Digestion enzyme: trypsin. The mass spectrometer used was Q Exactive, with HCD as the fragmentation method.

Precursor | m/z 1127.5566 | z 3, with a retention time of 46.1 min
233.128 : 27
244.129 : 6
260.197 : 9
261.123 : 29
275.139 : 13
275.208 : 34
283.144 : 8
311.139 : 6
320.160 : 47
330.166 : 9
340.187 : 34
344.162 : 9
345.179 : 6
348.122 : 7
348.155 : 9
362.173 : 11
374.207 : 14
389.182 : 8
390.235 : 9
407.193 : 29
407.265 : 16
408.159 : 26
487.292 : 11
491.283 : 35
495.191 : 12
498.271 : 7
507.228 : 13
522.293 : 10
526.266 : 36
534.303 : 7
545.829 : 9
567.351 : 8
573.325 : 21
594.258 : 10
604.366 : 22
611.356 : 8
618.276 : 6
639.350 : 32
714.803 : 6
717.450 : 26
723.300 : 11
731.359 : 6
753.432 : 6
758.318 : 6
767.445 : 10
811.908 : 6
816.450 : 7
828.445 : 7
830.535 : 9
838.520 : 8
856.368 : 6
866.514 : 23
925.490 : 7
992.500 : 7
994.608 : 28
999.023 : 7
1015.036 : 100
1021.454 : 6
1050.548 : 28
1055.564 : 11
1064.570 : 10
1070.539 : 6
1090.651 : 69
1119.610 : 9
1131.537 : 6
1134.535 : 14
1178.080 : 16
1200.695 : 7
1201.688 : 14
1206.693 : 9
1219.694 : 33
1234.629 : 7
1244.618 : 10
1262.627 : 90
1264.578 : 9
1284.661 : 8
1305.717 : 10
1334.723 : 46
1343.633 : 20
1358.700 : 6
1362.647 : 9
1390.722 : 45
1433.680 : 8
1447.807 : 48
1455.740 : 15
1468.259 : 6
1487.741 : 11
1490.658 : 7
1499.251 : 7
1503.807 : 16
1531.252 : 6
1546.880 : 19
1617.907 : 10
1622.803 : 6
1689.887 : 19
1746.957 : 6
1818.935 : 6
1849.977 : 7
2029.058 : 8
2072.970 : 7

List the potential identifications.
GYVSPYM(+15.99)VTDTEKM(+15.99)EAVLDEPYILITDKK
Conf.: confident
Alternative assignments: n/a

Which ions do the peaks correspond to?
1090.651 is y9; 1447.807 is y12; 320.160 is b3; 1334.723 is y11; 491.283 is y4; 275.208 is y2; 1219.694 is y10; 407.193 is b4; 717.450 is y6; 408.159 is PYM(+15.99) internal; 604.366 is y5; 1546.880 is y13; 1455.740 is y25-CH4SO 2+; 374.207 is PYI internal; 1201.688 is y10-H2O; 507.228 is PYM(+15.99)V internal; 495.191 is SPYM(+15.99) internal; 1487.741 is y25 2+; 487.292 is PYIL internal; 723.300 is PYM(+15.99)VTD internal; 1617.907 is y14; 330.166 is ITD internal; 830.535 is y7; 545.829 is y9 2+; 348.155 is SPY internal; 390.235 is y3; 389.182 is b4-H2O; 1499.251 is y26-CH4SO 2+; 1234.629 is y21 2+; 348.122 is M(+15.99)EA internal; 1531.252 is y26 2+; 345.179 is TDK internal; 1746.957 is y15